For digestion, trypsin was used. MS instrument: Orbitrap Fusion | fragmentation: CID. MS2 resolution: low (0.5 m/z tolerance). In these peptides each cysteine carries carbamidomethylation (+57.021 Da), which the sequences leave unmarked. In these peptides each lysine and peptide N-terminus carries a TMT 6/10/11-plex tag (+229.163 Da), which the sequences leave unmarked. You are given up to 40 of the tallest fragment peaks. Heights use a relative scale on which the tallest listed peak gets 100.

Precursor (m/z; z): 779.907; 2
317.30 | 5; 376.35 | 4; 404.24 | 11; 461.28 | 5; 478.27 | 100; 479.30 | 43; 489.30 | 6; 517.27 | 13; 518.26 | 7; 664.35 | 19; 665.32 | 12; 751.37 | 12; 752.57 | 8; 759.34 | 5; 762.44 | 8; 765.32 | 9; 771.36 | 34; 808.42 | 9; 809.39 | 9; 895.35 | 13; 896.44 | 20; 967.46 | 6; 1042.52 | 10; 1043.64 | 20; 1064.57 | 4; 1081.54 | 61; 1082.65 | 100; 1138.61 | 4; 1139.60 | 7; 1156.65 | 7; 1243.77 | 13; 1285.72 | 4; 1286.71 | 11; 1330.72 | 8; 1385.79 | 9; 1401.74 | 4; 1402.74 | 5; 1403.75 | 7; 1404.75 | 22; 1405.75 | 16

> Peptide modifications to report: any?
None.

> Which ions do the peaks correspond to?
- 317.30: b1
- 404.24: b2
- 461.28: y4-NH3
- 478.27: y4
- 479.30: y4 M+1
- 489.30: a3
- 517.27: b3
- 664.35: y6 or b4
- 751.37: y7 or b5
- 771.36: prec-H2O²⁺
- 808.42: y8 or b6
- 895.35: y9
- 1042.52: y10
- 1064.57: b9-NH3
- 1081.54: b9
- 1285.72: b11

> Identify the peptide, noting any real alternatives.
SSLFSGSADGFVR
ID confidence: 0.99

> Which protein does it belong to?
U3 small nucleolar RNA-associated protein 5 (PAPYR_4432, A0ABQ8UPP3), residues 114 to 126.

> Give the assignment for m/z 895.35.
That's y9 at m/z 895.35, in other words the last 9 residues (SGSADGFVR), charge 1+.

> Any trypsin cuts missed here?
Missed cleavages: none.

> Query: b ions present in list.
b1, b2, b3, b9 and b11.